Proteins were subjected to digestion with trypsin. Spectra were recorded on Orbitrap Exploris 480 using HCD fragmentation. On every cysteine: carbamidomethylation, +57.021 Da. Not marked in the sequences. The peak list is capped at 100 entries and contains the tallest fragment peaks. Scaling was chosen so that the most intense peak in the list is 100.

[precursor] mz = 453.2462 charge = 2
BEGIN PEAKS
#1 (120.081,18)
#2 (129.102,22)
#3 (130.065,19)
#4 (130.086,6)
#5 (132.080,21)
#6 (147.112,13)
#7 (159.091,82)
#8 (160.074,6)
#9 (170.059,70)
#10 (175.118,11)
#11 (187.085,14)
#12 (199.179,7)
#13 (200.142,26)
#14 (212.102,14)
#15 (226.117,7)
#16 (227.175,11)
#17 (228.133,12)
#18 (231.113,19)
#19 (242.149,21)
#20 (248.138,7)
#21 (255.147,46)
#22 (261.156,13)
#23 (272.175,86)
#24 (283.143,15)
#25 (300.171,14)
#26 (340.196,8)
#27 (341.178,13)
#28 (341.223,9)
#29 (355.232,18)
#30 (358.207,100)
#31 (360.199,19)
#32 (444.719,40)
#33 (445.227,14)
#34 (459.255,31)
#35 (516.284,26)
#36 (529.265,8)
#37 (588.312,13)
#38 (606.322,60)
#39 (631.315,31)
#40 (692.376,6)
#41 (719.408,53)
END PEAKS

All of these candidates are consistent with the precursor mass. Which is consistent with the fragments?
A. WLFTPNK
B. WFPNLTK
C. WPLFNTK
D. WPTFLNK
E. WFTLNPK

A; WLFTPNK. In terms of matched b and y ions, the counts are 7 for A, 2 for B, 2 for C, 3 for D and 3 for E.

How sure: near certain
Ions assigned:
  120.08 imm(F)
  129.10 y1-H2O
  130.09 y1-NH3
  147.11 y1
  159.09 imm(W)
  212.10 int PN
  261.16 y2
  272.18 a2
  300.17 b2
  340.20 y3-H2O
  341.18 y3-NH3
  358.21 y3
  459.26 y4
  588.31 y5-H2O
  606.32 y5
  719.41 y6